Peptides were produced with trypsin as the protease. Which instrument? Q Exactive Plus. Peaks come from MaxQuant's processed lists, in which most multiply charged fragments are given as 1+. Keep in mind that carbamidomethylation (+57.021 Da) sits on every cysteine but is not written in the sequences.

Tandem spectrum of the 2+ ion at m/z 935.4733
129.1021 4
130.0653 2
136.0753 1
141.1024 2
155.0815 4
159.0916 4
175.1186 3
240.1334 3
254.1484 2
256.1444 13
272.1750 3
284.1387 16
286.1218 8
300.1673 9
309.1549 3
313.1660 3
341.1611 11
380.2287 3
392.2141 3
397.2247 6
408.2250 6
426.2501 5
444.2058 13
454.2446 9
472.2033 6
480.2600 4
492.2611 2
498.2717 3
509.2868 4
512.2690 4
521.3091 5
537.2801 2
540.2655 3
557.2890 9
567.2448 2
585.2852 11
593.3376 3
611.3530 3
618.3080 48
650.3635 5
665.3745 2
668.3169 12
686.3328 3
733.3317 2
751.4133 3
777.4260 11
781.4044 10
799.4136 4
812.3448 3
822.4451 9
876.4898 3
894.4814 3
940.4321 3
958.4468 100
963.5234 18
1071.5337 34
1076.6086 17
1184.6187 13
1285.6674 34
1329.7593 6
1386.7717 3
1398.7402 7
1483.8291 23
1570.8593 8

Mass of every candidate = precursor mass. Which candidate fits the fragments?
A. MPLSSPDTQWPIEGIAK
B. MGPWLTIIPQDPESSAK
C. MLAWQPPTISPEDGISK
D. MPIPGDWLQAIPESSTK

The answer is B. Matched ions (b and y): 0 for A, 13 for B, 0 for C and 0 for D.

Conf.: firm, 99%
Marked peaks:
392.2141,y4
618.3080,y6
733.3317,y7
958.4468,y9
1071.5337,y10
1184.6187,y11
1285.6674,y12
1398.7402,y13
286.1218,b3
472.2033,b4
585.2852,b5
686.3328,b6
799.4136,b7
129.1021,y1-H2O
940.4321,y9-H2O
668.3169,b6-H2O
781.4044,b7-H2O
894.4814,b8-H2O
444.2058,a4
557.2890,a5
155.0815,internal-GP
256.1444,internal-PW-CO
284.1387,internal-PW
341.1611,internal-GPW
397.2247,internal-PWL
454.2446,internal-GPWL
498.2717,internal-PWLT
567.2448,internal-PQDPE
611.3530,internal-PWLTI
159.0916,W immonium